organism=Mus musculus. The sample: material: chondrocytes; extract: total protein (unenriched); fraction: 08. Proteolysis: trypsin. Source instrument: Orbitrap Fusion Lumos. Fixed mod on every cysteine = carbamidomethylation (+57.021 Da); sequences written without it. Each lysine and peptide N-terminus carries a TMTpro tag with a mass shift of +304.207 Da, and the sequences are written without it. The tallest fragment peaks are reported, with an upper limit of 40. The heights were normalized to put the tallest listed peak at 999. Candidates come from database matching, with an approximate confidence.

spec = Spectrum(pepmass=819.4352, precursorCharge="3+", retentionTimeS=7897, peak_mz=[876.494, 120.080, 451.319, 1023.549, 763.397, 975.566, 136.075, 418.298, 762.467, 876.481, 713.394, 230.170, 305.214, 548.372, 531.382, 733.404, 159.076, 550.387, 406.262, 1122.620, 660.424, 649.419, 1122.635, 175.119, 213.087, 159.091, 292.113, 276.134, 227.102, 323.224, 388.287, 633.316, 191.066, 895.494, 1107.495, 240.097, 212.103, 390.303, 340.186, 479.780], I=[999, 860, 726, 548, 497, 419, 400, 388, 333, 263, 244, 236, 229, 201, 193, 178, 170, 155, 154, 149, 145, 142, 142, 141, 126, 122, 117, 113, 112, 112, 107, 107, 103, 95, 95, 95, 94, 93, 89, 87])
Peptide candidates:
#1 ILETDVFQGDIQQFLITGD: 90%
Precursor error: +1.2 ppm
Share of listed intensity explained: 38%
Bond coverage: 8 of 18
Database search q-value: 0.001
From protein: Collagen alpha-1(XI) chain (Col11a1, Q61245)
Taxon: Mus musculus
Neutral mass: 2455.284 Da
Termini: one end was not made by the enzyme
Order taken from the database: T4-D5, Q8-I16, G18-D19
Peak labels:
| m/z | ion |
|---|---|
| 120.080 | F immonium |
| 191.066 | y2 |
| 292.113 | y3 |
| 305.214 | cleaved tag |
| 390.303 | a1 |
| 418.298 | b1 |
| 531.382 | b2 |
| 660.424 | b3 |
| 876.494 | b5 |
| 975.566 | b6 |
| 1122.635 | b7 |